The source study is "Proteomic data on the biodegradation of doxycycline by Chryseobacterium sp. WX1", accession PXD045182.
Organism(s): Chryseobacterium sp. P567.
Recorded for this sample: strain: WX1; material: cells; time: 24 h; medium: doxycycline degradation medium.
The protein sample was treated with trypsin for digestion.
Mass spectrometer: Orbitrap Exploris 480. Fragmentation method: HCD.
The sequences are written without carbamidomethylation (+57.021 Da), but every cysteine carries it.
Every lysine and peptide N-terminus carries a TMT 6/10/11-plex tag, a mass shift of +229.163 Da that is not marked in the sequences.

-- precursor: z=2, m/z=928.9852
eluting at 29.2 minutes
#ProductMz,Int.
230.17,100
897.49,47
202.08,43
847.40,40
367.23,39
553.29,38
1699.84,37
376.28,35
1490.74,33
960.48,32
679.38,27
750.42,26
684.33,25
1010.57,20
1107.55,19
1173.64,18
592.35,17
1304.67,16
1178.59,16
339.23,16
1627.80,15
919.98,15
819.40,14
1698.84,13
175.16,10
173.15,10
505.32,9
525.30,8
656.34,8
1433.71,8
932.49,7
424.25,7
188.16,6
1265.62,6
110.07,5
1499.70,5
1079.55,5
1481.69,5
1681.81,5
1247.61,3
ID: HGEMYIFASSEK
How sure: 99%
Elemental formula: C78[13C]8H131N17[15N]2O24S; Share of listed intensity explained: 82%; Cleavages seen: 11 of 11; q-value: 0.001; Precursor neutral mass: 1855.956 Da; Residues whose order the peaks leave open: none
Ion assignments:
110.07: immonium H
230.17: whole tag
339.23: a1+
367.23: b1+
376.28: y1+
424.25: b2+
505.32: y2+
525.30: a3+
553.29: b3+
592.35: y3+
656.34: a4+
679.38: y4+
684.33: b4+
750.42: y5+
819.40: a5+
847.40: b5+
897.49: y6+
919.98: parent-H2O++
932.49: a6+
960.48: b6+
1010.57: y7+
1079.55: a7+
1107.55: b7+
1173.64: y8+
1178.59: b8+
1247.61: b9-H2O+
1265.62: b9+
1304.67: y9+
1433.71: y10+
1481.69: b11+
1490.74: y11+